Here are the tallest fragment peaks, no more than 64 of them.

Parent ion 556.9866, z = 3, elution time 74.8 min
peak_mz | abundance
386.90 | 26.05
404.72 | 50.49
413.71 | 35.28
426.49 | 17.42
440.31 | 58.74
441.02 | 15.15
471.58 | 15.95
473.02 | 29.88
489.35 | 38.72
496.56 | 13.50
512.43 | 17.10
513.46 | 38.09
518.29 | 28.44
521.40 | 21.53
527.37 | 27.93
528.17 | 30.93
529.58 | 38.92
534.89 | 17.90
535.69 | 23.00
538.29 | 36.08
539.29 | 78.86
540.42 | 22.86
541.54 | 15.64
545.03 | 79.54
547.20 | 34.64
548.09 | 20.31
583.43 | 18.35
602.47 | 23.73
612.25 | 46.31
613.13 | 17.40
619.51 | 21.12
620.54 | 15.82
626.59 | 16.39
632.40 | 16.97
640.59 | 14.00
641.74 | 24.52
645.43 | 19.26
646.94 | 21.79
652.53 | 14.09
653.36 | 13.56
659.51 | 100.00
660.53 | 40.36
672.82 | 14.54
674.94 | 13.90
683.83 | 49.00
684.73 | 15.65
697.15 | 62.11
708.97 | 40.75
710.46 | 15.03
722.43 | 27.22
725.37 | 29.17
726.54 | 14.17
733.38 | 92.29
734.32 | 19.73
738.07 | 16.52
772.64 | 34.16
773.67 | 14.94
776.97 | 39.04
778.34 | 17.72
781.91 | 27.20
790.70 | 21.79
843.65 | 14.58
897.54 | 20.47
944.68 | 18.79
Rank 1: [Carbamidomethyl]-HGC[Carbamidomethyl]TVLTALGTILKK, tentative; alternatively H[Carbamidomethyl]GC[Carbamidomethyl]TVLTALGTILKK, doubtful
Protein: Myoglobin (Mb, P04247)
Protein positions: 65-79
Protein's organism: Mus musculus
Interpreted peaks (best match):
602.47,y5
659.51,y6
772.64,y7
386.90,y7++
843.65,y8
944.68,y9
473.02,y9++
529.58,y10++
738.07,y14++
612.25,b5
725.37,b6
413.71,b7++
897.54,b8
613.13,b5 iso1
660.53,y6 iso1
726.54,b6 iso1
773.67,y7 iso1

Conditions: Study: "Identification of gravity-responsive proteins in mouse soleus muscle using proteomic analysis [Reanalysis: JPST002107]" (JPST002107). Sample: Mus musculus. Proteolysis: trypsin. The fragmentation method was CID, and the measurements were made on LTQ Orbitrap Elite. Fragments were measured at unit resolution, so match them within 0.5 m/z.